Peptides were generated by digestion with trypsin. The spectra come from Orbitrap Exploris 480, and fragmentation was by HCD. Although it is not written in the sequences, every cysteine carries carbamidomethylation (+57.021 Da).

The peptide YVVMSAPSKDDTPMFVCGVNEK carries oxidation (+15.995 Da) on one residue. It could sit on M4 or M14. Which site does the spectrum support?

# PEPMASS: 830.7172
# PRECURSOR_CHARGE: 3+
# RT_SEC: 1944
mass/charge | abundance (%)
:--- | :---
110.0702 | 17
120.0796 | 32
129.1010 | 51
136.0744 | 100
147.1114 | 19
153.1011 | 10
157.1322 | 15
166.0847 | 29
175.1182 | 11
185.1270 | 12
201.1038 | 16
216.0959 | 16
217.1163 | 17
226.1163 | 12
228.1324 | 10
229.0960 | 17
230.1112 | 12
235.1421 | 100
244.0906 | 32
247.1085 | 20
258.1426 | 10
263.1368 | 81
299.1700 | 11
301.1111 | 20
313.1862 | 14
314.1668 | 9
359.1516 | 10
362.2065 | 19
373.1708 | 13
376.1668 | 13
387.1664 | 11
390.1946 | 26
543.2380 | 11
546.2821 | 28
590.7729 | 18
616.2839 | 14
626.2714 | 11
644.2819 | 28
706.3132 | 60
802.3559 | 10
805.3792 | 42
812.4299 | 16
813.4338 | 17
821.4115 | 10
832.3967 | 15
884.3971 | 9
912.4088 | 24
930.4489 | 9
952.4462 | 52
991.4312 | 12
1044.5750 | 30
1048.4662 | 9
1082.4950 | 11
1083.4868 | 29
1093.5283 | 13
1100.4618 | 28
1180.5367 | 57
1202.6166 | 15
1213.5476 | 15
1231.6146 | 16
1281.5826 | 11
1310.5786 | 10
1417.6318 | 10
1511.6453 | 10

There is a fit between y16^2 at 912.4088, y9 at 1083.4868 and y10 at 1180.5367 and M4, and none between y16^2 at 912.4088, y9 at 1083.4868 and y10 at 1180.5367 and M14. M4 bears the modification, and the peptide is YVVM[Oxidation]SAPSKDDTPMFVCGVNEK.

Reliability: 99%
Marked peaks: immonium Y at 136.0744 | a2 at 235.1421 | b2 at 263.1368 | y6 at 706.3132 | y10 at 1180.5367 | y8 at 952.4462 | y1-H2O at 129.1010 | y7 at 805.3792 | immonium F at 120.0796 | internal NE at 244.0906 | y9 at 1083.4868 | internal PSKDDT at 644.2819 | y5 at 546.2821 | y3 at 390.1946 | y16^2 at 912.4088 | internal VM[Oxidation] at 247.1085 | y1 at 147.1114 | b3 at 362.2065 | y10^2 at 590.7729 | internal PM at 229.0960 | internal PM-CO at 201.1038 | internal NE-CO at 216.0959 | internal PSK at 313.1862 | internal PMF at 376.1668 | y3-NH3 at 373.1708 | internal PSKDD at 543.2380 | y11 at 1281.5826 | y13 at 1511.6453 | b12 at 1310.5786 | internal KDD at 359.1516 | y2-H2O at 258.1426 | b16-NH3^2 at 884.3971